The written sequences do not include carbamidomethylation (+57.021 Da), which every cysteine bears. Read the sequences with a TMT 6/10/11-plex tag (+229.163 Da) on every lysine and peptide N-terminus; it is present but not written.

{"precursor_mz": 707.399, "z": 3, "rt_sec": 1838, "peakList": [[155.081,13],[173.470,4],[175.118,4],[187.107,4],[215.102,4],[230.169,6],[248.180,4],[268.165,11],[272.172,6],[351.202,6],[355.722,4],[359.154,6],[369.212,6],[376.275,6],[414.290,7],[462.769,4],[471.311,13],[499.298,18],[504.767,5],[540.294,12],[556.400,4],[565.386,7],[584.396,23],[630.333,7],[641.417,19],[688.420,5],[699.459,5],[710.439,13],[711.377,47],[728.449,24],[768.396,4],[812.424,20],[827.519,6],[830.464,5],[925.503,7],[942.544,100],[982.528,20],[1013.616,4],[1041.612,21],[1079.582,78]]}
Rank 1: ALGIGSVDVPGLTPDNLPR
Estimated probability: 99%
Modifications: only the fixed ones
Molecular formula: C91[13C]4H159N24[15N]O29
Theoretical neutral mass: 2119.1840 Da
Intensity explained: 88%
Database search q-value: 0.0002
From protein: Uncharacterized protein (CTHT_0056830, G0SCD5)
Taxon: Chaetomium thermophilum
Precursor neutral mass: 2119.175 Da
Fragment assignments: y1 (175.118), y2 (272.172), y4 (499.298), y6 (711.377), y7 (812.424), y8 (925.503), y9 (982.528), y10 (1079.582), y10++ (540.294), b2 (414.290), b3 (471.311), b4 (584.396), b5 (641.417), b6 (728.449), b7 (827.519), b8 (942.544), b9 (1041.612), b6-H2O (710.439), a4 (556.400), a9 (1013.616), internal-PG (155.081), internal-SV (187.107), internal-VD (215.102), internal-PGL (268.165), internal-GSVD (359.154), internal-PGLT (369.212), whole tag (230.169)

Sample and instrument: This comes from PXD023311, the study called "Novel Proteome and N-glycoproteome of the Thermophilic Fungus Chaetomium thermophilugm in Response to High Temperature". Species sampled: Thermochaetoides thermophila. enzyme=trypsin. Data were collected with HCD fragmentation on Q Exactive Plus.